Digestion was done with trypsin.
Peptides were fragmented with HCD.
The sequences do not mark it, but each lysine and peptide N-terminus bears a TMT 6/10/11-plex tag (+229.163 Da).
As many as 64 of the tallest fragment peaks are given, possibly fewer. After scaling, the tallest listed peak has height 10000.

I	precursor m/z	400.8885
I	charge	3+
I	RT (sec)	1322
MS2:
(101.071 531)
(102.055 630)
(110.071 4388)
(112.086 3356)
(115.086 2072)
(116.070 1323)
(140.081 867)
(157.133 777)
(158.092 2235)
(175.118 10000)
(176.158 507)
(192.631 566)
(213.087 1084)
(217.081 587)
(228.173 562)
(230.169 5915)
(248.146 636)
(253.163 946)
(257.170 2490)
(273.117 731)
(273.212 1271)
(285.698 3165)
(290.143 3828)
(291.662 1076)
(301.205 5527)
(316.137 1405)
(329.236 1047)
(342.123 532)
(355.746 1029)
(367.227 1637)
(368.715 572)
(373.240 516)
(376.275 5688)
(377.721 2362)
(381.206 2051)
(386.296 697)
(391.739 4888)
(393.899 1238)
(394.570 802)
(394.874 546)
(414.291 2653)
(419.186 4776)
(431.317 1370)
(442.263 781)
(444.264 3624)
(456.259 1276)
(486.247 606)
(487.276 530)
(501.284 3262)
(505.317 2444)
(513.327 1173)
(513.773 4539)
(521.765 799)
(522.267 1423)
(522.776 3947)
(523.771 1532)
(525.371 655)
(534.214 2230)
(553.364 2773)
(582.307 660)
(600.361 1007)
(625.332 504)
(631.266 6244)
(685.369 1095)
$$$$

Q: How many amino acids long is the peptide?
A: 8 amino acid residues.

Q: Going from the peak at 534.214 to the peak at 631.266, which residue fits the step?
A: The step is 97.052; proline (P) has residue mass 97.053 and matches it.

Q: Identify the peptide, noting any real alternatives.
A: ALRPDEDR
Confidence: 0.90

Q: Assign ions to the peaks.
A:
y1: 175.12
y2: 290.14
y3: 419.19
y4: 534.21
y5: 631.27
y5++: 316.14
b1: 301.21
b2: 414.29
b3++: 285.70
b5++: 391.74
b6++: 456.26
b7++: 513.77
y1-NH3: 158.09
y2-NH3: 273.12
b3-NH3: 553.36
a1: 273.21
a2: 386.30
internal-PD: 213.09
immonium E: 102.06
immonium R-NH3: 112.09
cleaved tag: 230.17

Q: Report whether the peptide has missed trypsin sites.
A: There are none.

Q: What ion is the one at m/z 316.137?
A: The identity of the m/z 316.137 peak is y5++: the last 5 residues (PDEDR), charge 2+.